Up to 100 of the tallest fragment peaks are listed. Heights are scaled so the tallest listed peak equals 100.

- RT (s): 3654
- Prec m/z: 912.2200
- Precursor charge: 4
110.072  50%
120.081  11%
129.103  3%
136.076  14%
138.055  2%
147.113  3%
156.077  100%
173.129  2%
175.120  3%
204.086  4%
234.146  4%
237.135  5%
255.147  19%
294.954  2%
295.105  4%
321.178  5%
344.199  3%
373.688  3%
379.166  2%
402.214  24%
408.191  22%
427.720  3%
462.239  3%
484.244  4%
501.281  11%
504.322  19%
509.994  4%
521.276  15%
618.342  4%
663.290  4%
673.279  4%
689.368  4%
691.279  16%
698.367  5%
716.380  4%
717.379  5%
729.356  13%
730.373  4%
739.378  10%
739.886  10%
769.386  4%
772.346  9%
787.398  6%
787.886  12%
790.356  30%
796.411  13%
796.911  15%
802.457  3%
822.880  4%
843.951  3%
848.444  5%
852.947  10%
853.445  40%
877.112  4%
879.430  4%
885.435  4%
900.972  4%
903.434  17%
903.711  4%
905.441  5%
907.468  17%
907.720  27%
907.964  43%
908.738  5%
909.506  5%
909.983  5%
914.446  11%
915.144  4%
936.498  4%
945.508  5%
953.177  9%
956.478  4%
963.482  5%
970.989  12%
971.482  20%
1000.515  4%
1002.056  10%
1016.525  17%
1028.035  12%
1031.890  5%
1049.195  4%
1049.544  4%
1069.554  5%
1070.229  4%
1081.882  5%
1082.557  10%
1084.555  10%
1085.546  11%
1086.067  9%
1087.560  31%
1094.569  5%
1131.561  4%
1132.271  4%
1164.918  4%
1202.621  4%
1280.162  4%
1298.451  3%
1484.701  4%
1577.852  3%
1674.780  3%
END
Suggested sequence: EGGYFHVLLAPGVHNIIAIADGYQQQHSQVFVH isolated at M+1 (0.90)
Mods: none
Molecular formula: C168H246N46O46
Cleavages seen: 17 of 32
From protein: Carboxypeptidase D (CPD, O75976)
Residues: 1244-1276
Taxon: Homo sapiens
Neutral mass: 3644.851 Da (M+1 peak)
Order not fixed by the main ion series: E1-H6, P11-G12, V13-H14, A18-D21, G22-Q26, S28-Q29
Peak assignments: y1+ (156.077) | Imm-H (110.072) | parent-NH3++++ M+1 (907.964) | y7+ (853.445) | b10+ (1087.560) | b7+ (790.356) | parent-NH3++++ (907.720) | y3+ (402.214) | y2+ (255.147) | b8+ (903.434) | parent-H2O++++ (907.468) | b9+ (1016.525) | b6+ (691.279) | b15++ M+1 (796.911) | Imm-Y (136.076) | b15++ (796.411) | y12++ (729.356) | y17++ (970.989) | b15-NH3++ (787.886) | y4+ (501.281) | y16++ (914.446) | Imm-F (120.081) | b16++ (852.947) | b14++ M+1 (739.886) | y19++ (1084.555) | b14++ (739.378) | b7-H2O+ (772.346) | b21-NH3++ (1086.067) | b15-H2O++ (787.398) | y2-H2O+ (237.135) | b10-H2O+ (1069.554) | y16-H2O++ (905.441) | y6-H2O+ (698.367) | b21++ (1094.569) | b17++ (909.506) | y6+ M+1 (717.379) | b30+++ (1081.882) | y8-H2O+ (963.482) | b18-NH3++ (936.498) | b17-NH3++ (900.972) | y6+ (716.380) | b14-H2O++ (730.373) | int. PGVHNI (618.342) | y21++ (1202.621) | b8-H2O+ (885.435) | a6+ (663.290) | b6-H2O+ (673.279) | y24+++ (877.112) | b16-H2O++ (843.951) | int. SQVF (462.239)

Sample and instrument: The biological material was derived from Homo sapiens. Fragmentation | HCD.